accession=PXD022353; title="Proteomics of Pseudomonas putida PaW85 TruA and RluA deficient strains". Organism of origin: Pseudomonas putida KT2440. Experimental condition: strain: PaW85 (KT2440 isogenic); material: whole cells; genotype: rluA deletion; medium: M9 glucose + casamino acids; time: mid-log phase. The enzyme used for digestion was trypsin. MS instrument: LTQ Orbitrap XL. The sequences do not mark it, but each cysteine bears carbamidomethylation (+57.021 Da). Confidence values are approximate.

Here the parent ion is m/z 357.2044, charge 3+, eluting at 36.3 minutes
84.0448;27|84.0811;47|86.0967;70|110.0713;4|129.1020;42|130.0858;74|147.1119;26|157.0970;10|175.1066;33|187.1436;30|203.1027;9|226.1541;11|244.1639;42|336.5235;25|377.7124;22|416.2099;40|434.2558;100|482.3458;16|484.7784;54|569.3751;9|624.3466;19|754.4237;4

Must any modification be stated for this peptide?
No, there is none to report.

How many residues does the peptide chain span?
Its length is 9 residues.

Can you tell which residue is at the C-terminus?
Lysine, written K.

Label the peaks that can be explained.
[(84.0448, "immonium E-H2O"), (84.0811, "immonium K-NH3"), (86.0967, "immonium L/I"), (129.1020, "y1-H2O"), (130.0858, "y1-NH3"), (147.1119, "y1"), (175.1066, "a2"), (203.1027, "b2"), (226.1541, "y2-H2O"), (244.1639, "y2"), (377.7124, "y6²⁺"), (434.2558, "y7²⁺"), (484.7784, "y8²⁺"), (754.4237, "y6")]

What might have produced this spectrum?
TTLERPQPK
Estimated probability: 0.99
Next best: none in contention

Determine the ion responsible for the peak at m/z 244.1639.
What appears at m/z 244.1639 is y2, namely the last 2 residues (PK), charge 1+.

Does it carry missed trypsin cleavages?
No site was missed.

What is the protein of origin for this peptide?
2-dehydro-3-deoxy-phosphogluconate aldolase (eda, P00885), residues 2 to 10; number of other genes with the same peptide: 11.